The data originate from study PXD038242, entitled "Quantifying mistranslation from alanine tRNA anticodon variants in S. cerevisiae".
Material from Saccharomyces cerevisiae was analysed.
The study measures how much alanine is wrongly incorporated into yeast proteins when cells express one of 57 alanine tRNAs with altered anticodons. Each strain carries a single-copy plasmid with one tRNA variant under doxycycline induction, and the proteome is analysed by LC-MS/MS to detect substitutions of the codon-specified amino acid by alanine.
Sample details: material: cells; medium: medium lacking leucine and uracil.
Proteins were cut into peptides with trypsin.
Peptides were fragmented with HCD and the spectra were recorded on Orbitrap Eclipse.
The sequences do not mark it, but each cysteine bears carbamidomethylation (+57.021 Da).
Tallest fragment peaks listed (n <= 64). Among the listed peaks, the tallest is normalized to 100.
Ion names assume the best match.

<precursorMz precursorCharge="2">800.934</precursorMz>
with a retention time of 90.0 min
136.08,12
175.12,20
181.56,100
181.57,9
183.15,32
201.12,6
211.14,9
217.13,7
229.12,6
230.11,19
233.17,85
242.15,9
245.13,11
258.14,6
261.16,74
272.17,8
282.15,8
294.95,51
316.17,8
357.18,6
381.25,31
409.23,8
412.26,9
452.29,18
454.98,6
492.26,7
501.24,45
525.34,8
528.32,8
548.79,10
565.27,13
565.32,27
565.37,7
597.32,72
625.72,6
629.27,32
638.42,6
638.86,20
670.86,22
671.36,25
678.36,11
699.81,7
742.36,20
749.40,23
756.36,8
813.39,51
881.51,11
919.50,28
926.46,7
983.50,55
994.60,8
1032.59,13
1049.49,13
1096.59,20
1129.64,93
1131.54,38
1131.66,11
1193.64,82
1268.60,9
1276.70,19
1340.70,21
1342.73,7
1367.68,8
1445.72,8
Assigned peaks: 175.12 -> y1 +R | 629.27 -> y5 | 742.36 -> y6 +L | 813.39 -> y7 +A | 983.50 -> y8 +K(+42.01) | 492.26 -> y8 2+ | 1096.59 -> y9 +I | 548.79 -> y9 2+ | 1193.64 -> y10 +P | 597.32 -> y10 2+ | 1340.70 -> y11 +F | 670.86 -> y11 2+ | 261.16 -> b2 +FL | 565.27 -> y5-CH4SO | 678.36 -> y6-CH4SO | 749.40 -> y7-CH4SO | 919.50 -> y8-CH4SO | 1032.59 -> y9-CH4SO | 1129.64 -> y10-CH4SO | 565.32 -> y10-CH4SO 2+ | 1276.70 -> y11-CH4SO | 638.86 -> y11-CH4SO 2+ | 233.17 -> a2 | 183.15 -> internal PI-CO | 211.14 -> internal PI | 217.13 -> internal FP-CO | 242.15 -> internal K(+42.01)A | 245.13 -> internal FP | 381.25 -> internal PIK(+42.01) | 412.26 -> internal K(+42.01)ALG | 452.29 -> internal PIK(+42.01)A | 528.32 -> internal FPIK(+42.01) | 565.37 -> internal PIK(+42.01)AL | 136.08 -> imm Y | 671.36 -> y11 2+ isotope
Proposed peptide: FLFPIK(+42.01)ALGM(+15.99)YSR
Certainty: confident
Monoisotopic mass: 1599.8483 Da
Share of listed intensity explained: 69%
Bond coverage: 8 of 12
Organism: Saccharomyces cerevisiae
Stretches of unproven order: F1-L2, G9-S12